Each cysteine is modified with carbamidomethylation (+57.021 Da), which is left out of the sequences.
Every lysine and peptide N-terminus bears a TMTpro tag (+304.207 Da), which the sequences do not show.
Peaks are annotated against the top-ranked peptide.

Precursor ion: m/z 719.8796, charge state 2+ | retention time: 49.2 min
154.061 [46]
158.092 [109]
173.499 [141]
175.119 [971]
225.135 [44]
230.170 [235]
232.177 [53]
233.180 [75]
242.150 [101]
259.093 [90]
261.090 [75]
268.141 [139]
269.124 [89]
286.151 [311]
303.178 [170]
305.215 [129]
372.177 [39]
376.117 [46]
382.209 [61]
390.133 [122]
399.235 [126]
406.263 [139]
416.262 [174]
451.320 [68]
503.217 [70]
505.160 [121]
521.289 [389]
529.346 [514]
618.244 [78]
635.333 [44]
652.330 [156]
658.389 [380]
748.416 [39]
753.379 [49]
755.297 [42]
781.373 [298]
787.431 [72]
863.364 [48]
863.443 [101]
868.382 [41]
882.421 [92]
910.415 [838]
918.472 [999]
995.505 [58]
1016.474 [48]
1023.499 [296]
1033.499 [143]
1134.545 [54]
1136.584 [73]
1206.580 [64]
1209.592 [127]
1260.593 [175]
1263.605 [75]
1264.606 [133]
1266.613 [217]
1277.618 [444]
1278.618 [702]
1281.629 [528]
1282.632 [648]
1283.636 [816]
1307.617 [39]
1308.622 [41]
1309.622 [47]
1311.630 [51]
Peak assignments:
- 158.092: y1-NH3
- 175.119: y1
- 242.150: int IQ
- 259.093: int EE
- 261.090: int ME
- 286.151: y2-NH3
- 303.178: y2
- 305.215: whole tag
- 372.177: int EEI
- 376.117: int DME
- 390.133: int MEE
- 399.235: y3-NH3
- 406.263: b1
- 416.262: y3
- 503.217: int MEEI
- 505.160: int DMEE
- 521.289: b2
- 529.346: y4
- 652.330: b3
- 658.389: y5
- 753.379: a4
- 781.373: b4
- 787.431: y6
- 882.421: a5
- 910.415: b5
- 918.472: y7
- 995.505: a6
- 1016.474: y8-NH3
- 1023.499: b6
- 1033.499: y8
- 1136.584: b7
Peptide candidates: {"TDMEEIIQR": "99%"}
Modifications: only the fixed ones | Molecular formula: C54[13C]7H104N14[15N]2O21S | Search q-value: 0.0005 | Source protein: Polyadenylate-binding protein-interacting protein 1 (Paip1, A0A0G2JVP5) | Position in protein: 387-395 | Observed mass: 1437.745 Da | Stretches of unproven order: none

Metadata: The sample was taken from Rattus norvegicus. The sample: material: whole brain. Protein digestion was performed with trypsin. The instrument in this experiment was Orbitrap Fusion; ions were fragmented by HCD.